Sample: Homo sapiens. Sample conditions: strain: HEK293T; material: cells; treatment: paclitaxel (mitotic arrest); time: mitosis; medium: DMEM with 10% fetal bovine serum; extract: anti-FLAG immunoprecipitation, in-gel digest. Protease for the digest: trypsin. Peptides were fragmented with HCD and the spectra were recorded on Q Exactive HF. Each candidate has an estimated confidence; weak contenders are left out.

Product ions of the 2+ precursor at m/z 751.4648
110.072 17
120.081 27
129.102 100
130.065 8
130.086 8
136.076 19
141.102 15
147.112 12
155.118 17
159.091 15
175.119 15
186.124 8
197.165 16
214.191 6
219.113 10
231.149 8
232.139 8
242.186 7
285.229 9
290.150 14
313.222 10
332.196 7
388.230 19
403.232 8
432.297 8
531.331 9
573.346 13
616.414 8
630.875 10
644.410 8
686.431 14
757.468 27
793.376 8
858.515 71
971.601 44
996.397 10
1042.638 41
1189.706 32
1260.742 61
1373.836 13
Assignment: KIAFAITAIK(cam)GVGR, 75%
Precursor neutral mass: 1500.915 Da
Matched peaks: 858.52 -> y8; 1260.74 -> y12; 971.60 -> y9; 1042.64 -> y10; 1189.71 -> y11; 120.08 -> imm. F; 757.47 -> y7; 388.23 -> y4; 175.12 -> y1; 290.15 -> internal AFA; 686.43 -> y6; 573.35 -> y5; 1373.84 -> y13; 219.11 -> internal AF; 313.22 -> b3; 630.88 -> y12²⁺; 531.33 -> b5; 285.23 -> a3; 232.14 -> y2; 403.23 -> internal IAFA; 616.41 -> a6; 644.41 -> b6; 242.19 -> b2; 332.20 -> internal IAF; 214.19 -> a2